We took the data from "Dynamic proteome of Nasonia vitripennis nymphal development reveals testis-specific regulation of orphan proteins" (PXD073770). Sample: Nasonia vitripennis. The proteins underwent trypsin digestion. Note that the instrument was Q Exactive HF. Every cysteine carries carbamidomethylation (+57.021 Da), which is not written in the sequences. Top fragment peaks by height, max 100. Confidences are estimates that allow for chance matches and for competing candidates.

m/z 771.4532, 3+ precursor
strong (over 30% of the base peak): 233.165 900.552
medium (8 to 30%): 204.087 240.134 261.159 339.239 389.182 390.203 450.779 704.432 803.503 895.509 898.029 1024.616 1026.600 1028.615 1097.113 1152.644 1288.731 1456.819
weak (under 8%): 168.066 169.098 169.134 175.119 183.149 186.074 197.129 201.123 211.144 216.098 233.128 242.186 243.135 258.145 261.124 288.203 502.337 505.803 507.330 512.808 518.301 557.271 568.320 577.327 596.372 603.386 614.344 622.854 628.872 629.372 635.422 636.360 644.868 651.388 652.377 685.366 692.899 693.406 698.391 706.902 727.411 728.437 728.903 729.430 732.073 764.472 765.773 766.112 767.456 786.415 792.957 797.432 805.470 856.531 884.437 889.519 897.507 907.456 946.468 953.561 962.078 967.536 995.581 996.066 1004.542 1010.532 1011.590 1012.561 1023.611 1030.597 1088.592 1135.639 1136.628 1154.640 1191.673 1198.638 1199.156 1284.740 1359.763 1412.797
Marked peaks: y1 = 175.119; y2 = 288.203; y4 = 502.337; y5 = 603.386; y6 = 704.432; y7 = 803.503; y8 = 900.552; y8 2+ = 450.779; y9 = 1028.615; y10 = 1191.673; y11 = 1288.731; y11 2+ = 644.868; y12 = 1359.763; y13 = 1456.819; y13 2+ = 728.903; y14 2+ = 792.957; y16 2+ = 898.029; y17 2+ = 962.078; y18 2+ = 1026.600; b2 = 261.159; b3 = 390.203; b4 = 518.301; b6 = 728.437; b7 = 856.531; b9 = 1024.616; b9 2+ = 512.808; b11 = 1284.740; b12 = 1412.797; b12 2+ = 706.902; y9-NH3 = 1011.590; y9-H2O 2+ = 505.803; y11-NH3 2+ = 636.360; y16-NH3 2+ = 889.519; y17-NH3 2+ = 953.561; b12-NH3 2+ = 698.391; b16-NH3 2+ = 897.507; a2 = 233.165; p-NH3 3+ = 765.773; int PA = 169.098; int PV-CO = 169.134; int PL-CO = 183.149; int PV = 197.129; int VT = 201.123; int PL = 211.144; int PY-CO = 233.128; int EK-H2O = 240.134; int LK = 242.186; int IE = 243.135; int EK = 258.145; int PY = 261.124; int KPL = 339.239; int PYQ = 389.182; int PLKPA = 507.330; int PAPYQ = 557.271; p-NH3 3+ M+1 = 766.112
Match: FIEKPLKPAPYQPVTTTIIR - firm, 99%
PTMs: none; Molecular formula: C110H178N26O28; Theoretical neutral mass: 2311.3304 Da; Error: +3.2 ppm; Intensity explained: 77%; Bond coverage: 16 of 19; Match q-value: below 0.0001; Observed mass: 2311.338 Da; Order taken from the database: F1-I2, P5-L6, T17-I18